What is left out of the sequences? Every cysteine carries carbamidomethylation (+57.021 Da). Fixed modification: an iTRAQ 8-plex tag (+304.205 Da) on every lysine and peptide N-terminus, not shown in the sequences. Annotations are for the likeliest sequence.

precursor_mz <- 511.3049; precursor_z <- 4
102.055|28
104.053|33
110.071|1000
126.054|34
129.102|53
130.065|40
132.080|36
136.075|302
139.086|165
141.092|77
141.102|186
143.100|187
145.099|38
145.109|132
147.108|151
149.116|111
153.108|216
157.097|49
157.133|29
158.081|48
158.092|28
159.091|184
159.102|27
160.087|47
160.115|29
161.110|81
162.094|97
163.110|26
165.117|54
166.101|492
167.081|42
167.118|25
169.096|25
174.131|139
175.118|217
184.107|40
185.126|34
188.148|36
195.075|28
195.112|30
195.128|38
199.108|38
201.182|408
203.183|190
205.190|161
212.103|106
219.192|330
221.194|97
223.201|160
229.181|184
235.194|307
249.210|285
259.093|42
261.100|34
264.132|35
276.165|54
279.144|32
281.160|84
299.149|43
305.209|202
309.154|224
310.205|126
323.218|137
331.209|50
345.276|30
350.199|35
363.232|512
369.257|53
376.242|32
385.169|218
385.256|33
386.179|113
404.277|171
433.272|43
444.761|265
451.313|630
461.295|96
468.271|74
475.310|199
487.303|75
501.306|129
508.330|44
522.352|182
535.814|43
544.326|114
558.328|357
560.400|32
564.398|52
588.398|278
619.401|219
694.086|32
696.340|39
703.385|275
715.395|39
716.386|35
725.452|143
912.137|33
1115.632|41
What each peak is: y1 +K = 451.313, y2 +A = 522.352, y3 +P = 619.401, y3(2+) = 310.205, b1 +V = 404.277, b2 +A = 475.310, b3 +I = 588.398, b4 +H = 725.452, b4(2+) = 363.232, b5(2+) +Y = 444.761, b6(2+) +I = 501.306, b7 +N = 1115.632, b7(2+) = 558.328, b10-H2O(2+) = 703.385, a3 = 560.400, int(NPP) = 309.154, Imm-H = 110.071, Imm-Y = 136.075, whole tag = 305.209
ID: VAIHYINPPNPAK
How sure: 99%
Formula: C81[13C]14H152N24[15N]2O23 | Error: -1.4 ppm | Explained intensity: 42% | Cleavages seen: 10 of 12 | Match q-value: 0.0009

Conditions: The proteins were cleaved with trypsin. Instrument for these spectra: Q Exactive.